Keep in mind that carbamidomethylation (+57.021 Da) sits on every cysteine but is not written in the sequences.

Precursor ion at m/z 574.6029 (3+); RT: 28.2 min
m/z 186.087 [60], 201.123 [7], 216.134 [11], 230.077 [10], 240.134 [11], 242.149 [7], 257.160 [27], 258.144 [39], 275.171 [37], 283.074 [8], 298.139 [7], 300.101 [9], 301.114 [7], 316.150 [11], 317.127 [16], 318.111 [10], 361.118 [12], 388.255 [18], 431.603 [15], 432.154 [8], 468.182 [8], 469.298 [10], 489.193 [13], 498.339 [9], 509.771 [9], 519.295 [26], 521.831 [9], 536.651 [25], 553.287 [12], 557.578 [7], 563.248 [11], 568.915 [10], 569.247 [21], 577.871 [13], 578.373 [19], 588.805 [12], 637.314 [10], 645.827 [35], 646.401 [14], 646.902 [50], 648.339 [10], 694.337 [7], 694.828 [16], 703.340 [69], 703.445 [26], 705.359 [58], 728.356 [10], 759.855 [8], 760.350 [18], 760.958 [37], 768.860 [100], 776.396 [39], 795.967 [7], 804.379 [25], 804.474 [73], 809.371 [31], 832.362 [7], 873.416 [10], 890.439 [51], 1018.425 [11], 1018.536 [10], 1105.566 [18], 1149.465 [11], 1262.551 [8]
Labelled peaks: 275.171 [y2]; 388.255 [y3]; 519.295 [y4]; 648.339 [y5]; 705.359 [y6]; 776.396 [y7]; 890.439 [y8]; 1018.536 [y9]; 509.771 [y9²⁺]; 1105.566 [y10]; 553.287 [y10²⁺]; 588.805 [y11²⁺]; 645.827 [y12²⁺]; 703.340 [y13²⁺]; 768.860 [y14²⁺]; 804.379 [y15²⁺]; 186.087 [b2]; 317.127 [b3]; 432.154 [b4]; 832.362 [b8]; 257.160 [y2-H2O]; 258.144 [y2-NH3]; 873.416 [y8-NH3]; 637.314 [y12-NH3²⁺]; 694.337 [y13-H2O²⁺]; 694.828 [y13-NH3²⁺]; 759.855 [y14-H2O²⁺]; 760.350 [y14-NH3²⁺]; 300.101 [b3-NH3]; 216.134 [int(SK)]; 230.077 [int(DN)]; 242.149 [int(IQ)]; 301.114 [int(DNA)]; 318.111 [int(AMD)]; 361.118 [int(MDN)]
Peptide: NAMDNASKNAGEMIQK - very high, 99%
Modifications: none; Chemical formula: C68H116N22O26S2; Precursor mass error: -0.2 ppm; Bonds covered: 14 of 15; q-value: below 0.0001; From protein: ATP synthase subunit gamma (CTHT_0057740, G0SCM3); Protein positions: 253-268; Species: Chaetomium thermophilum; Order not fixed by the main ion series: Q15-K16

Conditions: The sample derives from Thermochaetoides thermophila. The sample: material: purified mitochondrial complex I. The digestion used trypsin. Fragment spectra were generated by HCD and measured on Orbitrap Fusion Lumos.